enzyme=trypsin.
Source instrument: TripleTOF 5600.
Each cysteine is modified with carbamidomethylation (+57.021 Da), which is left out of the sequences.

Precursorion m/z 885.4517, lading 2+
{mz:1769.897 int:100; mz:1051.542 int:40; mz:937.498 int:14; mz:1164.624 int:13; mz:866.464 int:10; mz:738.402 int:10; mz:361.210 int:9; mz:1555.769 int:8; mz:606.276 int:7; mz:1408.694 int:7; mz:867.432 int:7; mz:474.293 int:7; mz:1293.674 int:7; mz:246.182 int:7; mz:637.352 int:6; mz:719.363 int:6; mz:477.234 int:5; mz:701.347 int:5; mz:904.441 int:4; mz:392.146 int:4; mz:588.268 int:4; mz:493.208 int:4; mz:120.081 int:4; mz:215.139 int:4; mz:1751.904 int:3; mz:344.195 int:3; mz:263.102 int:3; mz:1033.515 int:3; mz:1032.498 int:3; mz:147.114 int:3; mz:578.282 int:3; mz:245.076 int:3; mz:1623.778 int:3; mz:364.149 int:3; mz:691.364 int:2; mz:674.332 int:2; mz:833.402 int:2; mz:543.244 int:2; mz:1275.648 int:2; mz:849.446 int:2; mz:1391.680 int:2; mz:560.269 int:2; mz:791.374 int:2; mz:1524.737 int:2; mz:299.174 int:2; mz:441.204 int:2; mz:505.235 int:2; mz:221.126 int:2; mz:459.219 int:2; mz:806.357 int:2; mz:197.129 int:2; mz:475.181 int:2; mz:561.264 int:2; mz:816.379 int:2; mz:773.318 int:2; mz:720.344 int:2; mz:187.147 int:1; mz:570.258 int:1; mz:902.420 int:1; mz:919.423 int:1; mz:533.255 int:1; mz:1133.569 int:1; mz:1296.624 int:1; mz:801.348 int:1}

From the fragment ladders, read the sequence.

Precursor m/z 885.4517 at 2+ works out to 1768.889 Da neutral mass.

The y ions, taken from the C-terminus, build up from water plus a proton (19.018):
y1 147.114: +128.096 = K
y2 246.182: +99.068 = V
y3 361.210: +115.028 = D
y4 474.293: +113.083 = L/I
y5 637.352: +163.059 = Y
y6 738.402: +101.050 = T
y7 866.464: +128.062 = Q
y8 937.498: +71.034 = A
y9 1051.542: +114.044 = N
y10 1164.624: +113.082 = L/I
y11 1293.674: +129.050 = E
y12 1408.694: +115.020 = D
y13 1555.769: +147.075 = F
How far from the last y ion to MH+? 214.13 = a gap, perhaps L/I + T

b series from the N-terminal end, starting value H+ (1.007):
b2 215.139: +214.132 = a gap, perhaps L/I + T
b4 477.234: +262.095 = a gap, perhaps D + F, or M + M
b5 606.276: +129.042 = E
b6 719.363: +113.087 = L/I
b7 833.402: +114.039 = N
b8 904.441: +71.039 = A
b9 1032.498: +128.057 = Q
b11 1296.624: +264.126 = a gap, perhaps T + Y
b13 1524.737: +228.113 = a gap, perhaps D + L/I, or E + V, or M + P
The last b ion falls 227.15 short of MH+ minus water, which corresponds to a gap, perhaps A + R, or K + V

Result: {214.132}FDELNAQTYLDVK, incomplete where a mass is shown. L stands for leucine or isoleucine, which have the same mass.

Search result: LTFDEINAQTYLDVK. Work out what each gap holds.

- LT: calculated 214.132, observed 214.132
Whole peptide: calculated 1768.888 Da, measured 1768.889.

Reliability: almost certain, 99%
Explained peaks:
147.114 → y1
246.182 → y2
361.210 → y3
474.293 → y4
637.352 → y5
738.402 → y6
866.464 → y7
937.498 → y8
1051.542 → y9
1164.624 → y10
1293.674 → y11
1408.694 → y12
1555.769 → y13
215.139 → b2
477.234 → b4
606.276 → b5
719.363 → b6
833.402 → b7
904.441 → b8
1032.498 → b9
1296.624 → b11
1524.737 → b13
1623.778 → b14
849.446 → y7-NH3
1275.648 → y11-H2O
197.129 → b2-H2O
344.195 → b3-H2O
459.219 → b4-H2O
588.268 → b5-H2O
701.347 → b6-H2O
816.379 → b7-NH3
1391.680 → b12-H2O
187.147 → a2
578.282 → a5
691.364 → a6
1769.897 → prec
245.076 → int(DE)
263.102 → int(FD)
299.174 → int(INA)
364.149 → int(TFD)
392.146 → int(FDE)
120.081 → imm F